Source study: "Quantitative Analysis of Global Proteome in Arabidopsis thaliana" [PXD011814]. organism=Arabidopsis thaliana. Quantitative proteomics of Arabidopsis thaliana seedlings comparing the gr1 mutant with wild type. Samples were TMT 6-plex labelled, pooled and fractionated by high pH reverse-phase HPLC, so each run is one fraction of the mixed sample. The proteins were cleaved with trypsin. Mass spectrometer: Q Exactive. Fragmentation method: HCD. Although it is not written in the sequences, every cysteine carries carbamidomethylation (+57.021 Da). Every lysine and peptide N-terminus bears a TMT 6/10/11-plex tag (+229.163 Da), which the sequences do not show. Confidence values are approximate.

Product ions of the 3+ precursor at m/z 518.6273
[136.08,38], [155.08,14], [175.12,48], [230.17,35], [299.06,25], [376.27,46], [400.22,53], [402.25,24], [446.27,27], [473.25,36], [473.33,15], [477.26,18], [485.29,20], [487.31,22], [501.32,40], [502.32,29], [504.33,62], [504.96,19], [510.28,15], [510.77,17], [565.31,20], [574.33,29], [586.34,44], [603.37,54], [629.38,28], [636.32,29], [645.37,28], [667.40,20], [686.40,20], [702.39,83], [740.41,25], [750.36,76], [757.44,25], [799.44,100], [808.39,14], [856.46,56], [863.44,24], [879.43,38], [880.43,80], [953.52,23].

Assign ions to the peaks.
{"376.27": "y(1) +K", "504.33": "y(2) +Q", "667.40": "y(3) +Y", "402.25": "b(2) +AT", "501.32": "b(3) +V", "629.38": "b(4) +Q", "686.40": "b(5) +G", "487.31": "y(2)-NH3", "473.33": "a(3)", "136.08": "immonium Y", "230.17": "cleaved tag"}

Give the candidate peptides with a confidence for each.
1) ATVQGNSYQK (confident, 99%)

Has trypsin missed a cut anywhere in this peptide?
Zero.

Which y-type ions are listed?
y1, y2 and y3.